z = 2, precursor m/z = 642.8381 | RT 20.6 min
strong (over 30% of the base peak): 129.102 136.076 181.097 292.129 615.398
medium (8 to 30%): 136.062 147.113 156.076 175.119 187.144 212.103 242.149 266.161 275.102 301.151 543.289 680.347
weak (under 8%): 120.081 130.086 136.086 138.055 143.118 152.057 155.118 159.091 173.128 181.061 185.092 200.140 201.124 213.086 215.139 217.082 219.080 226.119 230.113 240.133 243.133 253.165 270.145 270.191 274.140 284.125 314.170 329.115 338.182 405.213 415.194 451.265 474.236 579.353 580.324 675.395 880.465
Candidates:
1) YQLSIHKNPNA	confident, 99%
PTMs: none | Mass error: -0.5 ppm | From protein: Sodium/potassium-transporting ATPase subunit alpha-1 (Atp1a1, Q8VDN2) | Location: 488-498 | Taxon: Mus musculus | Observed mass: 1283.662 Da
Assignments: 136.08 is imm Y, 275.10 is b2-NH3, 284.13 is y3-NH3, 292.13 is b2, 301.15 is y3, 338.18 is internal SIH, 405.21 is b3, 415.19 is y4, 451.27 is internal LSIH, 474.24 is b4-H2O, 543.29 is y5, 680.35 is y6, 880.47 is y8

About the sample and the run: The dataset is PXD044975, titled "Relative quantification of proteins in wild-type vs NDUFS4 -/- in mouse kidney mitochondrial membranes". Species sampled: Mus musculus. Conditions of this sample: material: kidney mitochondrial membranes; genotype: wild type; health: healthy; time: age 4-5 weeks. The protease here was trypsin. Mass spectrometer Q Exactive HF, fragmentation HCD.